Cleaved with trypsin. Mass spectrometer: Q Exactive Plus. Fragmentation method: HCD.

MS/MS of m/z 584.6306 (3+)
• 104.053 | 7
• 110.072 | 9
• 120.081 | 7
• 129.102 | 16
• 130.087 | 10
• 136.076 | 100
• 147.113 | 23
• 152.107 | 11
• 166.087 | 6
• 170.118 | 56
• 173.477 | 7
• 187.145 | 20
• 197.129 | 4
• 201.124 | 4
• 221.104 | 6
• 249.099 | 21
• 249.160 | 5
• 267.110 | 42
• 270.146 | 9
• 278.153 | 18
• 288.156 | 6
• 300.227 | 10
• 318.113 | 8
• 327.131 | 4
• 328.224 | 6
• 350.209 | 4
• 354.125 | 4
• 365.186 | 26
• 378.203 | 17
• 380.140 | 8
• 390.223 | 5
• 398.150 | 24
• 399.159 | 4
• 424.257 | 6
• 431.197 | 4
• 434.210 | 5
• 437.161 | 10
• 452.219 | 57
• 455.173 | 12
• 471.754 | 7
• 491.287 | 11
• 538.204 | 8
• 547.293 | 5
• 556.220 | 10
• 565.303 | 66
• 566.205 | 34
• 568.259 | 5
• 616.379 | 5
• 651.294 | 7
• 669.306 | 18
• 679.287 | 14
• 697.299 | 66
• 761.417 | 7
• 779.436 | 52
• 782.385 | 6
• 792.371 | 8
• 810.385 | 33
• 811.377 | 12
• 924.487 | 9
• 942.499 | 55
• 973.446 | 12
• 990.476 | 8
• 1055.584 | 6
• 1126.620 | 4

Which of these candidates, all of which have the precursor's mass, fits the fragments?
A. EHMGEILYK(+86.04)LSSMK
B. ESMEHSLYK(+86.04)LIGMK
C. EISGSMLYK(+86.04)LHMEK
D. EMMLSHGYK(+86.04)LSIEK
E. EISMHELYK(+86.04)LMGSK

Which one? A, EHMGEILYK(+86.04)LSSMK. Ion matches (b and y): 16 for A, 2 for B, 1 for C, 1 for D and 1 for E.

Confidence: 90%
Annotation:
| m/z | ion |
|---|---|
| 104.053 | imm. M |
| 110.072 | imm. H |
| 129.102 | y1-H2O |
| 130.087 | y1-NH3 |
| 136.076 | imm. Y |
| 147.113 | y1 |
| 201.124 | internal LS |
| 249.099 | b2-H2O |
| 267.110 | b2 |
| 270.146 | internal LSS-H2O |
| 278.153 | y2 |
| 288.156 | internal LSS |
| 300.227 | internal K(+86.04)L-CO |
| 318.113 | internal MGE |
| 328.224 | internal K(+86.04)L |
| 350.209 | internal YK(+86.04)-CO |
| 365.186 | y3 |
| 378.203 | internal YK(+86.04) |
| 380.140 | b3-H2O |
| 390.223 | y6 2+ |
| 398.150 | b3 |
| 431.197 | internal MGEI |
| 434.210 | y4-H2O |
| 437.161 | b4-H2O |
| 452.219 | y4 |
| 455.173 | b4 |
| 471.754 | y7 2+ |
| 491.287 | internal LYK(+86.04) |
| 547.293 | y5-H2O |
| 565.303 | y5 |
| 566.205 | b5-H2O |
| 669.306 | a6 |
| 679.287 | b6-H2O |
| 697.299 | b6 |
| 761.417 | y6-H2O |
| 779.436 | y6 |
| 782.385 | a7 |
| 792.371 | b7-H2O |
| 810.385 | b7 |
| 924.487 | y7-H2O |
| 942.499 | y7 |
| 973.446 | b8 |
| 1055.584 | y8 |